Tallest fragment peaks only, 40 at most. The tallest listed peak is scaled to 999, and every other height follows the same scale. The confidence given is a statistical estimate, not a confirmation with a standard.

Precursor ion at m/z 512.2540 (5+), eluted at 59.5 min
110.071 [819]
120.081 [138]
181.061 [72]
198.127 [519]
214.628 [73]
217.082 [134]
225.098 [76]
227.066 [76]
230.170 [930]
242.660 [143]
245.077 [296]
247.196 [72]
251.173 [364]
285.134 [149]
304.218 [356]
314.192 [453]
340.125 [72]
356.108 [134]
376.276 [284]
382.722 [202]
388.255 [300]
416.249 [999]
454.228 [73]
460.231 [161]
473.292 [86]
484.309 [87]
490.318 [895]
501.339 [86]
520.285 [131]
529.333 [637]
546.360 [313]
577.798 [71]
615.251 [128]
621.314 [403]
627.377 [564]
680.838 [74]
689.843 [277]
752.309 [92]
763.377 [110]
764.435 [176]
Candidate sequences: {"[+229.1629]-WLQDEMFHSDFQHHNK[+229.1629]": 0.99}
Chemical formula: C110[13C]8H167N29[15N]2O31S
Precursor error: -1.5 ppm
Share of listed intensity explained: 78%
Observed mass: 2556.234 Da
Fragment assignments: immonium H = 110.07, immonium F = 120.08, int. DE-CO = 217.08, int. HS = 225.10, int. DE-H2O = 227.07, intact tag = 230.17, int. DE = 245.08, int. FH = 285.13, y3 2+ = 314.19, int. HSD = 340.13, y1 = 376.28, y4 2+ = 382.72, a1 = 388.26, b1 = 416.25, y9 3+ = 460.23, y2-NH3 = 473.29, y2 = 490.32, a2 = 501.34, y6 2+ = 520.29, b2 = 529.33, y7 2+ = 577.80, y8 2+ = 621.31, y3 = 627.38, y9-H2O 2+ = 680.84, y9 2+ = 689.84, y10 2+ = 763.38, y4 = 764.44

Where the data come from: Species listed for the study: Homo sapiens and Mus musculus. The sample: material: patient-derived xenograft tumor; clinical group: ER-positive breast cancer; fraction: 05. The proteins underwent trypsin digestion. Data were collected with HCD fragmentation on LTQ Orbitrap.